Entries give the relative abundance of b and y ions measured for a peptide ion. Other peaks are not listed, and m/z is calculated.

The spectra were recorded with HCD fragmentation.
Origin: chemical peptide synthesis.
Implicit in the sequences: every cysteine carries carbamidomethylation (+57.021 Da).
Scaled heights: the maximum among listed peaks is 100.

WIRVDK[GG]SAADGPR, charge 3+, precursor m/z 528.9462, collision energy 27
pic 175.12 / 3 y1
pic 272.17 / 34 y2
pic 300.17 / 7 b2
pic 329.19 / 60 y3
pic 444.22 / 44 y4
pic 456.27 / 7 b3
pic 456.76 / 18 b6^2
pic 458.24 / 11 y8^2
pic 500.27 / 20 b7^2
pic 515.26 / 100 y5
pic 535.79 / 19 b8^2
pic 555.34 / 4 b4
pic 571.31 / 9 b9^2
pic 586.29 / 58 y6
pic 628.82 / 8 b10^2
pic 643.33 / 62 y11^2
pic 670.37 / 25 b5
pic 673.33 / 52 y7
pic 699.88 / 51 y12^2
pic 912.51 / 7 b6

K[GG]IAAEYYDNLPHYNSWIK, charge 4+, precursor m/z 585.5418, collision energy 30
pic 147.11 / 31 y1
pic 260.20 / 9 y2
pic 356.23 / 17 b2
pic 427.27 / 24 b3
pic 446.28 / 4 y3
pic 474.24 / 13 y7^2
pic 498.30 / 33 b4
pic 517.25 / 8 y12^3
pic 522.77 / 61 y8^2
pic 533.31 / 6 y4
pic 579.31 / 11 y9^2
pic 627.35 / 86 b5
pic 636.33 / 27 y10^2
pic 647.35 / 11 y5
pic 693.84 / 100 y11^2
pic 775.38 / 77 y12^2
pic 790.41 / 63 b6
pic 810.41 / 15 y6
pic 856.91 / 13 y13^2
pic 921.43 / 5 y14^2
pic 947.47 / 8 y7
pic 1044.53 / 97 y8

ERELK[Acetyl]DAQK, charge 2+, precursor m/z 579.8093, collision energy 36
pic 147.11 / 32 y1
pic 275.17 / 7 y2
pic 346.21 / 22 y3
pic 349.70 / 4 b5^2
pic 407.21 / 8 b6^2
pic 415.19 / 6 b3
pic 442.73 / 3 b7^2
pic 461.24 / 8 y4
pic 515.29 / 8 y8^2
pic 528.28 / 11 b4
pic 631.34 / 6 y5
pic 698.38 / 17 b5
pic 744.43 / 3 y6
pic 813.41 / 100 b6
pic 873.47 / 4 y7
pic 884.45 / 41 b7
pic 1012.51 / 27 b8

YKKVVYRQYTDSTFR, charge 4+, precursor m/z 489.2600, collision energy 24
pic 175.12 / 12 y1
pic 212.12 / 8 y3^2
pic 255.64 / 8 y4^2
pic 292.17 / 12 b2
pic 309.70 / 4 b5^2
pic 322.19 / 46 y2
pic 410.23 / 21 b9^3
pic 423.24 / 54 y3
pic 443.92 / 38 b10^3
pic 482.26 / 100 b11^3
pic 510.27 / 67 y4
pic 511.27 / 33 b12^3
pic 533.31 / 4 b8^2
pic 597.66 / 8 y14^3
pic 614.85 / 38 b9^2
pic 625.29 / 62 y5
pic 665.37 / 21 b10^2
pic 668.82 / 17 y10^2
pic 722.88 / 46 b11^2
pic 726.34 / 8 y6
pic 766.40 / 17 b12^2

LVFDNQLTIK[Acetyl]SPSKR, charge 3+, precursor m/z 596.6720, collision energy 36
pic 175.12 / 15 y1
pic 213.16 / 23 b2
pic 303.21 / 2 y2
pic 372.72 / 3 y6^2
pic 390.25 / 2 y3
pic 429.26 / 5 y7^2
pic 479.79 / 5 y8^2
pic 487.30 / 32 y4
pic 536.33 / 5 y9^2
pic 574.33 / 51 y5
pic 600.36 / 2 y10^2
pic 657.38 / 7 y11^2
pic 714.89 / 8 y12^2
pic 744.44 / 66 y6
pic 788.43 / 12 y13^2
pic 857.52 / 40 y7
pic 958.57 / 100 y8
pic 1071.65 / 40 y9
pic 1199.71 / 5 y10
pic 1313.75 / 3 y11
pic 1428.78 / 2 y12

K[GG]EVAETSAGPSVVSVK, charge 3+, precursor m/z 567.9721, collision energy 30
pic 147.11 / 9 y1
pic 246.18 / 2 y2
pic 333.21 / 18 y3
pic 336.17 / 7 b5^2
pic 358.22 / 86 y7^2
pic 372.19 / 8 b2
pic 386.73 / 24 y8^2
pic 422.25 / 5 y9^2
pic 430.21 / 3 b7^2
pic 432.28 / 19 y4
pic 471.26 / 14 b3
pic 531.35 / 12 y5
pic 542.29 / 19 b4
pic 618.38 / 35 y6
pic 671.34 / 40 b5
pic 715.43 / 94 y7
pic 772.46 / 100 y8
pic 843.49 / 40 y9
pic 859.42 / 25 b7
pic 930.53 / 16 y10
pic 987.47 / 12 b9
pic 1031.57 / 3 y11

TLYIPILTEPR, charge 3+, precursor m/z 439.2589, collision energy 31
pic 175.12 / 8 y1
pic 215.14 / 100 b2
pic 272.17 / 99 y2
pic 378.20 / 29 b3
pic 401.21 / 5 y3
pic 413.25 / 11 y7^2
pic 491.29 / 14 b4
pic 502.26 / 23 y4
pic 588.34 / 4 b5
pic 615.35 / 29 y5
pic 728.43 / 7 y6
pic 825.48 / 19 y7

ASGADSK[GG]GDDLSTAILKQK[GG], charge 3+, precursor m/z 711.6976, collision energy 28
pic 131.08 / 8 y1^2
pic 159.08 / 12 b2
pic 216.10 / 8 b3
pic 261.16 / 16 y1
pic 287.14 / 9 b4
pic 372.24 / 8 y5^2
pic 389.21 / 22 y2
pic 402.16 / 12 b5
pic 407.76 / 3 y6^2
pic 458.28 / 5 y7^2
pic 489.19 / 5 b6
pic 501.80 / 4 y8^2
pic 509.71 / 7 b10^2
pic 517.31 / 64 y3
pic 566.25 / 15 b11^2
pic 609.77 / 6 b12^2
pic 630.39 / 100 y4
pic 660.29 / 6 b13^2
pic 695.81 / 11 b14^2
pic 701.88 / 2 y12^2
pic 731.33 / 10 b7
pic 743.48 / 74 y5
pic 752.35 / 4 b15^2
pic 814.51 / 51 y6
pic 822.95 / 4 y13^2
pic 866.47 / 7 y14^2
pic 903.38 / 7 b9
pic 915.56 / 31 y7
pic 923.98 / 10 y15^2
pic 936.97 / 5 b18^2
pic 959.50 / 4 y16^2
pic 988.01 / 11 y17^2
pic 1002.59 / 24 y8
pic 1018.41 / 22 b10
pic 1031.52 / 2 y18^2
pic 1131.49 / 19 b11
pic 1218.52 / 9 b12
pic 1319.57 / 3 b13
pic 1390.61 / 9 b14
pic 1402.75 / 2 y12

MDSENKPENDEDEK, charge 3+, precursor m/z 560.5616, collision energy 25
pic 147.11 / 2 y1
pic 247.07 / 23 b2
pic 276.16 / 11 y2
pic 334.11 / 2 b3
pic 391.18 / 1 y3
pic 488.20 / 3 y8^2
pic 520.22 / 2 y4
pic 552.25 / 3 y9^2
pic 609.27 / 12 y10^2
pic 635.25 / 1 y5
pic 673.79 / 6 y11^2
pic 702.76 / 4 b12^2
pic 717.30 / 87 y12^2
pic 749.29 / 2 y6
pic 774.82 / 100 y13^2
pic 975.39 / 11 y8

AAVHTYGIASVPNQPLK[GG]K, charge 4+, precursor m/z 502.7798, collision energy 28
pic 143.08 / 2 b2
pic 147.11 / 4 y1
pic 300.20 / 8 y4^2
pic 313.52 / 3 y7^3
pic 350.67 / 2 b7^2
pic 379.21 / 3 b4
pic 389.25 / 7 y2
pic 407.22 / 4 b8^2
pic 421.25 / 1 y6^2
pic 442.73 / 4 b9^2
pic 469.77 / 100 y7^2
pic 480.26 / 4 b5
pic 486.25 / 5 b10^2
pic 502.33 / 7 y3
pic 519.31 / 7 y8^2
pic 562.82 / 1 y9^2
pic 598.34 / 2 y10^2
pic 599.39 / 56 y4
pic 643.32 / 5 b6
pic 700.34 / 39 b7
pic 727.45 / 5 y5
pic 813.43 / 24 b8
pic 841.49 / 8 y6
pic 884.46 / 9 b9
pic 938.54 / 20 y7
pic 971.49 / 9 b10
pic 1070.56 / 2 b11